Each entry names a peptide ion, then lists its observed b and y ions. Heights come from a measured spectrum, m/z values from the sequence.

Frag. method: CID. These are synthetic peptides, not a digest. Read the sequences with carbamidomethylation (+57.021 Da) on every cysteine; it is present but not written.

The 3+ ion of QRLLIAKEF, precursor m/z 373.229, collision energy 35
143.087 / 1% "b2++"
166.086 / 7% "y1"
199.629 / 3% "b3++"
212.116 / 1% "y3++"
247.634 / 10% "y4++"
256.171 / 17% "b4++"
285.167 / 2% "b2"
295.129 / 3% "y2"
304.176 / 47% "y5++"
312.713 / 30% "b5++"
348.232 / 5% "b6++"
360.718 / 1% "y6++"
398.251 / 19% "b3"
412.279 / 1% "b7++"
417.260 / 1% "y7++"
423.224 / 9% "y3"
476.801 / 10% "b8++"
494.261 / 100% "y4"
495.311 / 28% "y8++"
511.335 / 62% "b4"
607.345 / 32% "y5"
624.419 / 4% "b5"
695.456 / 1% "b6"
720.429 / 1% "y6"
823.551 / 1% "b7"
833.513 / 1% "y7"

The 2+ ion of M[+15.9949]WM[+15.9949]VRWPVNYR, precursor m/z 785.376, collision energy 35
334.122 / 19% "b2"
338.182 / 11% "y2"
452.225 / 19% "y3"
461.707 / 10% "b6++"
481.157 / 26% "b3"
510.233 / 8% "b7++"
545.301 / 23% "y8++"
551.294 / 13% "y4"
580.226 / 13% "b4"
616.789 / 14% "b9++"
648.346 / 92% "y5"
698.320 / 46% "b10++"
711.859 / 26% "y10++"
736.327 / 92% "b5"
834.426 / 100% "y6"
922.406 / 43% "b6"
990.527 / 17% "y7"
1019.459 / 9% "b7"
1089.595 / 10% "y8"
1118.527 / 22% "b8"
1232.570 / 9% "b9"
1236.631 / 1% "y9"
1395.634 / 32% "b10"
1422.710 / 9% "y10"

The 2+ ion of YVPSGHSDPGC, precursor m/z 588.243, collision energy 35
179.048 / 1% "y1"
236.070 / 1% "y2"
263.139 / 8% "b2"
321.156 / 1% "b6++"
333.123 / 8% "y3"
360.192 / 1% "b3"
408.651 / 1% "y8++"
422.185 / 1% "b8++"
447.224 / 1% "b4"
448.150 / 5% "y4"
457.177 / 100% "y9++"
499.222 / 1% "b10++"
504.245 / 1% "b5"
506.711 / 2% "y10++"
535.182 / 5% "y5"
641.304 / 1% "b6"
728.336 / 1% "b7"
729.262 / 1% "y7"
816.294 / 1% "y8"
843.363 / 10% "b8"
913.347 / 42% "y9"
940.416 / 1% "b9"
997.437 / 1% "b10"

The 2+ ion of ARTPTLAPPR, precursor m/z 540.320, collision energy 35
175.119 / 20% "y1"
228.146 / 39% "b2"
264.150 / 2% "b5++"
272.172 / 7% "y2"
277.176 / 4% "y5++"
329.193 / 16% "b3"
356.211 / 9% "b7++"
369.224 / 43% "y3"
376.227 / 11% "y7++"
426.246 / 16% "b4"
426.751 / 16% "y8++"
440.262 / 59% "y4"
453.264 / 13% "b9++"
504.801 / 20% "y9++"
527.294 / 19% "b5"
553.346 / 17% "y5"
640.378 / 14% "b6"
654.393 / 15% "y6"
711.415 / 100% "b7"
751.446 / 80% "y7"
808.468 / 18% "b8"
852.494 / 74% "y8"
905.520 / 23% "b9"
1008.595 / 1% "y9"

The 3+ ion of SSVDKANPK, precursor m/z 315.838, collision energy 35
122.586 / 1% "y2++"
147.113 / 12% "y1"
175.071 / 17% "b2"
179.608 / 1% "y3++"
215.126 / 1% "y4++"
244.166 / 2% "y2"
259.134 / 1% "b5++"
274.140 / 1% "b3"
279.174 / 3% "y5++"
294.653 / 1% "b6++"
336.687 / 20% "y6++"
351.674 / 1% "b7++"
358.208 / 1% "y3"
386.222 / 100% "y7++"
389.167 / 1% "b4"
400.201 / 1% "b8++"
429.738 / 21% "y8++"
517.262 / 1% "b5"
557.341 / 1% "y5"
588.299 / 1% "b6"
672.367 / 1% "y6"
702.342 / 1% "b7"

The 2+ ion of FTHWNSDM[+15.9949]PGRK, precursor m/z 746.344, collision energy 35
249.123 / 1% "b2"
303.214 / 1% "y2"
360.179 / 4% "y6++"
360.235 / 4% "y3"
386.182 / 17% "b3"
387.172 / 4% "b6++"
403.695 / 1% "y7++"
444.685 / 2% "b7++"
457.288 / 21% "y4"
460.716 / 1% "y8++"
518.203 / 3% "b8++"
553.756 / 14% "y9++"
566.729 / 2% "b9++"
572.262 / 18% "b4"
595.240 / 37% "b10++"
604.324 / 64% "y5"
622.285 / 100% "y10++"
672.809 / 8% "y11++"
673.291 / 49% "b11++"
686.305 / 18% "b5"
719.350 / 25% "y6"
773.337 / 4% "b6"
806.383 / 13% "y7"
888.363 / 58% "b7"
920.425 / 28% "y8"
1035.399 / 17% "b8"
1106.505 / 30% "y9"
1132.452 / 1% "b9"
1189.473 / 1% "b10"
1243.564 / 3% "y10"
1345.574 / 2% "b11"

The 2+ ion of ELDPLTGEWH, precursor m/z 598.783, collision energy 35
243.134 / 5% "b2"
315.138 / 1% "y5++"
342.156 / 17% "y2"
358.161 / 9% "b3"
420.206 / 90% "y7++"
455.214 / 1% "b4"
471.199 / 7% "y3"
477.719 / 31% "y8++"
528.220 / 100% "y4"
534.261 / 1% "y9++"
568.298 / 7% "b5"
629.268 / 75% "y5"
669.345 / 8% "b6"
726.367 / 1% "b7"
742.352 / 6% "y6"
839.405 / 67% "y7"
855.409 / 4% "b8"
954.432 / 26% "y8"
1041.489 / 3% "b9"

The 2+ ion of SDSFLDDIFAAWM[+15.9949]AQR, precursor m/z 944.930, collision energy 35
290.098 / 1% "b3"
303.178 / 3% "y2"
374.215 / 13% "y3"
437.167 / 4% "b4"
521.250 / 40% "y4"
550.251 / 10% "b5"
555.282 / 2% "y9++"
612.795 / 2% "y10++"
665.278 / 8% "b6"
670.309 / 4% "y11++"
707.329 / 99% "y5"
778.366 / 61% "y6"
780.305 / 7% "b7"
800.385 / 12% "y13++"
843.901 / 6% "y14++"
849.404 / 97% "y7"
893.389 / 45% "b8"
996.472 / 100% "y8"
1040.457 / 33% "b9"
1109.556 / 13% "y9"
1111.494 / 33% "b10"
1182.531 / 50% "b11"
1224.583 / 18% "y10"
1339.610 / 30% "y11"
1368.611 / 36% "b12"
1452.694 / 6% "y12"
1515.646 / 13% "b13"
1586.683 / 4% "b14"
1599.762 / 1% "y13"
1714.742 / 10% "b15"

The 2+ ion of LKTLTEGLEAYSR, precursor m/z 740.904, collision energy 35
242.186 / 14% "b2"
262.151 / 3% "y2"
343.234 / 7% "b3"
372.219 / 3% "b7++"
398.203 / 1% "y7++"
425.214 / 11% "y3"
456.318 / 9% "b4"
493.282 / 1% "b9++"
496.251 / 25% "y4"
513.249 / 3% "y9++"
557.366 / 10% "b5"
569.791 / 3% "y10++"
610.332 / 2% "b11++"
620.314 / 2% "y11++"
625.294 / 26% "y5"
653.848 / 3% "b12++"
684.362 / 27% "y12++"
686.408 / 18% "b6"
738.378 / 1% "y6"
743.430 / 1% "b7"
795.400 / 62% "y7"
856.514 / 13% "b8"
924.442 / 39% "y8"
985.556 / 16% "b9"
1025.490 / 70% "y9"
1056.594 / 7% "b10"
1138.574 / 33% "y10"
1219.657 / 9% "b11"
1239.622 / 100% "y11"
1306.689 / 5% "b12"
1367.717 / 1% "y12"

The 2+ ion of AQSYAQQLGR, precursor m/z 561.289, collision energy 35
175.119 / 7% "y1"
200.103 / 18% "b2"
232.140 / 75% "y2"
287.135 / 8% "b3"
301.174 / 1% "y5++"
336.693 / 1% "y6++"
345.224 / 13% "y3"
418.225 / 1% "y7++"
450.198 / 3% "b4"
461.741 / 6% "y8++"
473.283 / 16% "y4"
521.235 / 7% "b5"
525.770 / 27% "y9++"
601.342 / 24% "y5"
649.294 / 6% "b6"
672.379 / 32% "y6"
777.353 / 7% "b7"
835.442 / 28% "y7"
890.437 / 73% "b8"
922.474 / 100% "y8"
947.458 / 10% "b9"
1050.533 / 1% "y9"

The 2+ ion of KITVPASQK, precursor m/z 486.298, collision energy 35
147.113 / 7% "y1"
217.124 / 1% "y4++"
242.186 / 12% "b2"
265.650 / 1% "y5++"
270.181 / 2% "b5++"
275.171 / 3% "y2"
315.184 / 2% "y6++"
343.234 / 4% "b3"
349.216 / 1% "b7++"
362.203 / 7% "y3"
413.245 / 8% "b8++"
422.250 / 16% "y8++"
433.241 / 9% "y4"
442.302 / 37% "b4"
530.293 / 81% "y5"
539.355 / 2% "b5"
610.392 / 7% "b6"
629.362 / 15% "y6"
697.424 / 8% "b7"
730.409 / 100% "y7"
825.483 / 29% "b8"
843.493 / 66% "y8"

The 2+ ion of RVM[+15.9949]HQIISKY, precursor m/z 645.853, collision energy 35
182.081 / 1% "y1"
256.177 / 1% "b2"
310.176 / 7% "y2"
312.192 / 1% "y5++"
334.668 / 13% "b5++"
376.221 / 1% "y6++"
391.211 / 20% "b6++"
397.208 / 13% "y3"
403.212 / 2% "b3"
447.753 / 13% "b7++"
491.269 / 12% "b8++"
510.292 / 7% "y4"
518.268 / 1% "y8++"
540.271 / 6% "b4"
555.316 / 100% "b9++"
567.802 / 4% "y9++"
623.376 / 10% "y5"
668.330 / 13% "b5"
751.435 / 1% "y6"
781.414 / 19% "b6"
888.494 / 1% "y7"
894.498 / 44% "b7"
981.530 / 12% "b8"
1035.529 / 1% "y8"
1109.625 / 5% "b9"
1134.598 / 1% "y9"

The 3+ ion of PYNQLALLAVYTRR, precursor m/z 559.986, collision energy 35
166.114 / 1% "y2++"
175.119 / 1% "y1"
216.638 / 1% "y3++"
261.123 / 5% "b2"
298.169 / 1% "y4++"
331.220 / 1% "y2"
375.166 / 2% "b3"
383.222 / 1% "y6++"
432.268 / 1% "y3"
439.764 / 1% "y7++"
496.306 / 1% "y8++"
503.225 / 2% "b4"
531.825 / 7% "y9++"
588.367 / 10% "y10++"
595.331 / 1% "y4"
616.309 / 1% "b5"
652.396 / 13% "y11++"
687.346 / 1% "b6"
694.399 / 1% "y5"
709.417 / 100% "y12++"
752.420 / 1% "b13++"
765.437 / 1% "y6"
790.949 / 46% "y13++"
800.430 / 1% "b7"
878.521 / 1% "y7"
913.514 / 1% "b8"
984.551 / 1% "b9"
991.605 / 1% "y8"
1062.642 / 1% "y9"
1083.620 / 1% "b10"
1246.683 / 1% "b11"

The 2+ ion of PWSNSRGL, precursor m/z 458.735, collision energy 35
132.102 / 1% "y1"
189.123 / 1% "y2"
284.139 / 41% "b2"
317.169 / 1% "y6++"
345.224 / 1% "y3"
364.677 / 5% "b6++"
371.171 / 5% "b3"
393.188 / 2% "b7++"
410.209 / 4% "y7++"
432.257 / 3% "y4"
485.214 / 1% "b4"
546.299 / 8% "y5"
572.246 / 1% "b5"
633.331 / 100% "y6"
728.347 / 1% "b6"
785.369 / 1% "b7"
819.411 / 17% "y7"